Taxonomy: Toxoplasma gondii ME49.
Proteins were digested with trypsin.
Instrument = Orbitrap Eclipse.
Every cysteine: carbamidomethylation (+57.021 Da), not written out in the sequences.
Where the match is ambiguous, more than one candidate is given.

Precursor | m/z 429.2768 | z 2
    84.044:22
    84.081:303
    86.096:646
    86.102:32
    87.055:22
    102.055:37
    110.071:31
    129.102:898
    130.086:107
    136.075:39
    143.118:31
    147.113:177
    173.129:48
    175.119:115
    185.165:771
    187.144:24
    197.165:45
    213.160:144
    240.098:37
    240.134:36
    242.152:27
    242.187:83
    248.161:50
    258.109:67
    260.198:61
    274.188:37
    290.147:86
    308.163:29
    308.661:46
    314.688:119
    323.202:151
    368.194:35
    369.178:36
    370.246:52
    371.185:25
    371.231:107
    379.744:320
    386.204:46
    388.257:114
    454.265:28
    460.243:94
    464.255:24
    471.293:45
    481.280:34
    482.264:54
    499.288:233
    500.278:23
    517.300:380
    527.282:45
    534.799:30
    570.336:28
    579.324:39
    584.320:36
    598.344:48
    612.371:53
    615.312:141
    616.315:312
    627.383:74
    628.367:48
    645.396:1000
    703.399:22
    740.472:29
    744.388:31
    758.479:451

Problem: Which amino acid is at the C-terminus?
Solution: K, that is, lysine.

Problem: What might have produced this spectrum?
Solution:
#1 VLKEQLK, 0.99

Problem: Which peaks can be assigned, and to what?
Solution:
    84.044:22 imm. E-H2O
    84.081:303 imm. K-NH3
    86.096:646 imm. L/I
    86.102:32 ?
    87.055:22 ?
    102.055:37 imm. E
    110.071:31 ?
    129.102:898 y1-H2O+
    130.086:107 y1-NH3+
    136.075:39 ?
    143.118:31 ?
    147.113:177 y1+
    173.129:48 ?
    175.119:115 ?
    185.165:771 a2+
    187.144:24 ?
    197.165:45 ?
    213.160:144 b2+
    240.098:37 int EQ-H2O
    240.134:36 ?
    242.152:27 int QL
    242.187:83 y2-H2O+
    248.161:50 ?
    258.109:67 int EQ
    260.198:61 y2+
    274.188:37 ?
    290.147:86 ?
    308.163:29 ?
    308.661:46 ?
    314.688:119 y5-NH3++
    323.202:151 y5++
    368.194:35 int KEQ-H2O
    369.178:36 ?
    370.246:52 y3-H2O+
    371.185:25 ?
    371.231:107 y3-NH3+
    379.744:320 y6++
    386.204:46 int KEQ
    388.257:114 y3+
    454.265:28 ?
    460.243:94 ?
    464.255:24 ?
    471.293:45 ?
    481.280:34 ?
    482.264:54 ?
    499.288:233 y4-H2O+
    500.278:23 y4-NH3+
    517.300:380 y4+
    527.282:45 ?
    534.799:30 ?
    570.336:28 ?
    579.324:39 ?
    584.320:36 ?
    598.344:48 ?
    612.371:53 ?
    615.312:141 ?
    616.315:312 ?
    627.383:74 y5-H2O+
    628.367:48 y5-NH3+
    645.396:1000 y5+
    703.399:22 ?
    740.472:29 y6-H2O+
    744.388:31 ?
    758.479:451 y6+

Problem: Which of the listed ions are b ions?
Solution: b2.